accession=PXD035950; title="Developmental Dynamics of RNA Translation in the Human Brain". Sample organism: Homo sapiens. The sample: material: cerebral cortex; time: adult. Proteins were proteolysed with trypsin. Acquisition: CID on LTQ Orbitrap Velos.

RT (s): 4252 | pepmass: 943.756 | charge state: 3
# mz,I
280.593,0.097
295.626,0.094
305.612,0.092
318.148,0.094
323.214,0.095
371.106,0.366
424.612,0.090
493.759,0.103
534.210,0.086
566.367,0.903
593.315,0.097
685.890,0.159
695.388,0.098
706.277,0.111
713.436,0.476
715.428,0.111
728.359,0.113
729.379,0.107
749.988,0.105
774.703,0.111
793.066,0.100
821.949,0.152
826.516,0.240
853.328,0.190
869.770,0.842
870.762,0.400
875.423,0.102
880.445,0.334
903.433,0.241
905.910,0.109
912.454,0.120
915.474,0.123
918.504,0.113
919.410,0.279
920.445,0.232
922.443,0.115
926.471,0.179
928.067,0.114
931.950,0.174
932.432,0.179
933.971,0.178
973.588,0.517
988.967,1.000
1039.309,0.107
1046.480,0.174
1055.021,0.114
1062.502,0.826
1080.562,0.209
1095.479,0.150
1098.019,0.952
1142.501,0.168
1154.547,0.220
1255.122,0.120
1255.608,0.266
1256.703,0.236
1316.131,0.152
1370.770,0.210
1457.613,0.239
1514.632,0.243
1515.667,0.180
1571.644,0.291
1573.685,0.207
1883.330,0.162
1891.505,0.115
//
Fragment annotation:
- 932.432: y8
- 903.433: y16²⁺
- 931.950: y17²⁺ +G
- 988.967: y19²⁺ +GG
- 1062.502: y20²⁺ +F
- 1098.019: y21²⁺ +A
- 1154.547: y22²⁺ +L
- 1255.608: y24²⁺ +DS
- 706.277: b7
- 853.328: b8 +F
Sequence: GDM[+15.9949]DSLAFGGGGGEFALWLDGDLYHGR (prob. 90%)
Mods: oxidation on M3
Elemental formula: C125H177N33O41S
Monoisotopic mass: 2828.2500 Da
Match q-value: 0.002
Protein's organism: Homo sapiens
Neutral mass: 2828.246 Da